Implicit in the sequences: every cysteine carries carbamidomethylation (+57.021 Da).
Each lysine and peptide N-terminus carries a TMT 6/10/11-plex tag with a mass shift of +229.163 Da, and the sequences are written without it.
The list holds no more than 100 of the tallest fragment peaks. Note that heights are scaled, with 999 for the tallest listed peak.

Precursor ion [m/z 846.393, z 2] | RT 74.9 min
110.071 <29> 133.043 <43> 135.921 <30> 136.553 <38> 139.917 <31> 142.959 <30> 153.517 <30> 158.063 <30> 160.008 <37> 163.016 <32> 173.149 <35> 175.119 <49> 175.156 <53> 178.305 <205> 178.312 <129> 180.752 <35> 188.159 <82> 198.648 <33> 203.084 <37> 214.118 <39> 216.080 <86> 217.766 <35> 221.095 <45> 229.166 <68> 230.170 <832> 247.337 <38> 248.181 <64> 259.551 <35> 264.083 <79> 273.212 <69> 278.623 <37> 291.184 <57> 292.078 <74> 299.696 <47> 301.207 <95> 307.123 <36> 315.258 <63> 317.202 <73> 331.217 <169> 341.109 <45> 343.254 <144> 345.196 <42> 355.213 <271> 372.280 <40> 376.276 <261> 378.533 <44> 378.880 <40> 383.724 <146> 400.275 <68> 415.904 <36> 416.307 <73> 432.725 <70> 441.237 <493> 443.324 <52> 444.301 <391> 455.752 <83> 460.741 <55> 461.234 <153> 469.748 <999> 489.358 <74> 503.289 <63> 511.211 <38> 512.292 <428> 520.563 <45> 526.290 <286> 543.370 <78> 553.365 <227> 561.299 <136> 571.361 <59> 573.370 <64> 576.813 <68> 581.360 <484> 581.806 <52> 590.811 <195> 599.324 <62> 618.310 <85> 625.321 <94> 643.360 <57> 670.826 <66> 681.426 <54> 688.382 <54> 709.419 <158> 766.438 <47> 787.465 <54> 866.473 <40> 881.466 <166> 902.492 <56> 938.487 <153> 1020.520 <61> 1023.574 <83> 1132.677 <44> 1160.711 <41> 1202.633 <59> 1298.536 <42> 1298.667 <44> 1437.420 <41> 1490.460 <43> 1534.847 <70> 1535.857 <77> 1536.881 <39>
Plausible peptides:
1. TLHQGDGLECMAM, probability 99%
Calculated monoisotopic mass: 1690.7680 Da
Cleavages seen: 11 of 12
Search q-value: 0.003
Protein: Coatomer subunit epsilon (Cope, O89079)
Protein positions: 139-151
Measured neutral mass: 1690.771 Da
Order not fixed by the main ion series: A12-M13
Fragment ions: {"110.071": "immonium H", "133.043": "immonium C(cam)", "203.084": "y2-H2O", "221.095": "y2", "230.170": "tag ion", "264.083": "int CM-CO", "292.078": "int CM", "331.217": "b1", "416.307": "a2", "432.725": "b6-NH3 2+", "441.237": "b6 2+", "444.301": "b2", "460.741": "b7-H2O 2+", "461.234": "b7-NH3 2+", "469.748": "b7 2+", "526.290": "b8 2+", "553.365": "a3", "581.360": "b3", "581.806": "b9-H2O 2+", "590.811": "b9 2+", "670.826": "b10 2+", "681.426": "a4", "709.419": "b4", "766.438": "b5", "881.466": "b6", "938.487": "b7"}

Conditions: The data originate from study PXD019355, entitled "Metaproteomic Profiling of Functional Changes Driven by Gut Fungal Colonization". Biological source: Mus musculus. The peptides result from digestion with trypsin. Run on Orbitrap Fusion Lumos, fragmented with HCD.